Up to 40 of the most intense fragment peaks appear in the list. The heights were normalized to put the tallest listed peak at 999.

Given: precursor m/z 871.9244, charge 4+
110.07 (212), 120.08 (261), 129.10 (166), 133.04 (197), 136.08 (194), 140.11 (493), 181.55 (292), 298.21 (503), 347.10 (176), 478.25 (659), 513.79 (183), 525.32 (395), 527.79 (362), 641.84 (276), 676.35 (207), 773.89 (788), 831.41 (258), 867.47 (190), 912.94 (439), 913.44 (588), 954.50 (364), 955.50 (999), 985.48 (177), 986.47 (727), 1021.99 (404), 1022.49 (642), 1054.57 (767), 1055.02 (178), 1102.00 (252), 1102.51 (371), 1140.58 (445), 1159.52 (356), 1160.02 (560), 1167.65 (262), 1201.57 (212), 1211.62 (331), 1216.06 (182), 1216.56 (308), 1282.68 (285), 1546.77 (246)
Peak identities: [(110.07, "H immonium"), (120.08, "F immonium"), (129.10, "y1-H2O"), (133.04, "C(cam) immonium"), (136.08, "Y immonium"), (298.21, "b2"), (347.10, "int. DC[+57.0215]A"), (478.25, "b8²⁺"), (525.32, "y4"), (527.79, "b9²⁺"), (641.84, "b11²⁺"), (773.89, "y14²⁺"), (831.41, "y15²⁺"), (867.47, "y8"), (912.94, "y16²⁺"), (913.44, "y16²⁺ M+1"), (954.50, "y9"), (955.50, "b8"), (986.47, "y17²⁺"), (1021.99, "y18²⁺"), (1022.49, "y18²⁺ M+1"), (1054.57, "b9"), (1102.00, "y19²⁺"), (1102.51, "y19²⁺ M+1"), (1140.58, "y10"), (1159.52, "y20²⁺"), (1160.02, "y20²⁺ M+1"), (1167.65, "b10"), (1211.62, "y11"), (1216.06, "y21²⁺"), (1216.56, "y21²⁺ M+1"), (1282.68, "b11"), (1546.77, "y14")]
ID: LK[+56.0262]YQHTGAVLDC[+57.0215]AFYDPTHAWSGGLDHQLK (0.90)
Modified residues: propionylation on K2 and carbamidomethylation on C12 | Formula: C158H230N42O46S | Calculated mass: 3483.6670 Da | Error: +0.4 ppm | Observed mass: 3483.668 Da | Stretches of unproven order: L1-K2, Y3-A8, P17-H19, G23-D26, H27-K30

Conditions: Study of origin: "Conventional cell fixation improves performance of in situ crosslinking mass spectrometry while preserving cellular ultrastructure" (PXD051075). The study's record names Escherichia coli and Homo sapiens. Digested with trypsin. Recorded with HCD fragmentation (instrument: Orbitrap Eclipse).